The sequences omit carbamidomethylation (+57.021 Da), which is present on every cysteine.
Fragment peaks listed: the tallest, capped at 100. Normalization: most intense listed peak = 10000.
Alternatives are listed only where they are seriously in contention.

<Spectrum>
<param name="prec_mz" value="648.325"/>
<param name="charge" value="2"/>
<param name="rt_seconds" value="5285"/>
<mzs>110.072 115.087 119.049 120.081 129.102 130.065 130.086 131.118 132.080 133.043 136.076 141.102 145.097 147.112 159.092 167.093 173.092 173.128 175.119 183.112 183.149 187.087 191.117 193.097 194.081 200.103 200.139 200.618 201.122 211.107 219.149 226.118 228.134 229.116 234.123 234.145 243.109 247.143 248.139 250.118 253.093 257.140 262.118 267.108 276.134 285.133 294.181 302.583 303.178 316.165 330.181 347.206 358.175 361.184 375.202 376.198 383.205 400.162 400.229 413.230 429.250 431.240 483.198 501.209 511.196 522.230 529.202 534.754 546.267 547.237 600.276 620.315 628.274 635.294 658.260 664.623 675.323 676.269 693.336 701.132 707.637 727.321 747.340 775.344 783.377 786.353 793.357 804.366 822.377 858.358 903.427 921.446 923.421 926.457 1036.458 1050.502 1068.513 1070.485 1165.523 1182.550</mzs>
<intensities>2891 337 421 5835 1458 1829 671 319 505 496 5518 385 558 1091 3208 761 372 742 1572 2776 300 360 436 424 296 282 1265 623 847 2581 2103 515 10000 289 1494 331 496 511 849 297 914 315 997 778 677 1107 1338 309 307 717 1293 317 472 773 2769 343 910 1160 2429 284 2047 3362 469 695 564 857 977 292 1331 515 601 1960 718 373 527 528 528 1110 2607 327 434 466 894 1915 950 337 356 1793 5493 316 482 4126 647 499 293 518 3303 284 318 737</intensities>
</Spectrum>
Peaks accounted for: imm. H at 110.072, imm. F at 120.081, y1-H2O at 129.102, y1-NH3 at 130.086, y1 at 147.112, a2 at 200.139, b2-NH3 at 211.107, internal FV-CO at 219.149, b2 at 228.134, internal NF-CO at 234.123, internal FV at 247.143, internal DH at 253.093, internal HF-CO at 257.140, internal NF at 262.118, internal HF at 285.133, y2 at 294.181, a3 at 347.206, b3-NH3 at 358.175, internal NFV at 361.184, b3 at 375.202, internal FDH at 400.162, y3-H2O at 413.230, y3 at 431.240, internal EFDH at 529.202, y4 at 546.267, y5-H2O at 675.323, y5 at 693.336, y6-H2O at 804.366, y6 at 822.377, y7-H2O at 903.427, y7 at 921.446, y8-H2O at 1050.502, y8 at 1068.513, y9-NH3 at 1165.523, y9 at 1182.550
Candidates, best first:
  LNFVEFDHFK - secure
PTMs: none
Calculated monoisotopic mass: 1294.6346 Da
Cleavages seen: 9 of 9
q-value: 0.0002
Protein match: Uncharacterized protein (GEV33_014425, A0A8J6H507)
Organism: Tenebrio molitor
Observed mass: 1294.635 Da
Order not fixed by the main ion series: none

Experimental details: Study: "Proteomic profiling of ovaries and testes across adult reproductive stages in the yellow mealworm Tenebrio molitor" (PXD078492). The sample originates from Tenebrio molitor. Sample conditions: material: ovary; time: 1 days post-eclosion. Protease used: trypsin. Note that the data were acquired on Q Exactive HF with HCD fragmentation.